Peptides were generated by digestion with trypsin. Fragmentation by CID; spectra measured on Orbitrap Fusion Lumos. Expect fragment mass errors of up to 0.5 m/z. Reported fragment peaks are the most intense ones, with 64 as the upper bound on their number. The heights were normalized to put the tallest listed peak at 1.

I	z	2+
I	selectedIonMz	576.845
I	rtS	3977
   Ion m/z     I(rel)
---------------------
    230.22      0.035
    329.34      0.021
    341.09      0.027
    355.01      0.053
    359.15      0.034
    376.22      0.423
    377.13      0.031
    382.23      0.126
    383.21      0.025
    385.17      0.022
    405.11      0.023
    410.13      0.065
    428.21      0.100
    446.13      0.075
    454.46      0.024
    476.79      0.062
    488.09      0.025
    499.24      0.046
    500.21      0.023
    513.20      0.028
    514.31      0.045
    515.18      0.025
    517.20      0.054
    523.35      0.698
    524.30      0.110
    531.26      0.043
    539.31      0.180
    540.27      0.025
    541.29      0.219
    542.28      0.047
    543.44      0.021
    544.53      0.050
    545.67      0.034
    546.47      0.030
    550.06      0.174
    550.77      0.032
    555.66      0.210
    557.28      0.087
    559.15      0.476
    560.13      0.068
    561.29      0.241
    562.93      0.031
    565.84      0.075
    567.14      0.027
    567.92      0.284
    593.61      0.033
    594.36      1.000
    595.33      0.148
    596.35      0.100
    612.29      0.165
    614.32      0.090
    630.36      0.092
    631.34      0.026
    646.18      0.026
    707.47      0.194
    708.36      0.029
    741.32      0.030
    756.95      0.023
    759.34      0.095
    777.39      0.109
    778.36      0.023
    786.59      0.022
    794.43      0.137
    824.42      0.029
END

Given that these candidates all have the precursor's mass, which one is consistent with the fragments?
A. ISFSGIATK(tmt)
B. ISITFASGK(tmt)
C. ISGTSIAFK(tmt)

Answer: C (ISGTSIAFK(tmt)). Compare the matched b and y ions: 3 for A, 3 for B and 11 for C.

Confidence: 99%
Ion assignments:
230.22	a3
341.09	b4-18
359.15	b4
376.22	y1
377.13	y1 M+1
428.21	b5-18
446.13	b5
523.35	y2
524.30	y2 M+1
531.26	a6
541.29	b6-18
542.28	b6-18 M+1
559.15	b6
560.13	b6 M+1
567.92	parent-18(2+)
594.36	y3
595.33	y3 M+1
612.29	b7-18
630.36	b7
631.34	b7 M+1
707.47	y4
708.36	y4 M+1
759.34	b8-18
777.39	b8
778.36	b8 M+1
794.43	y5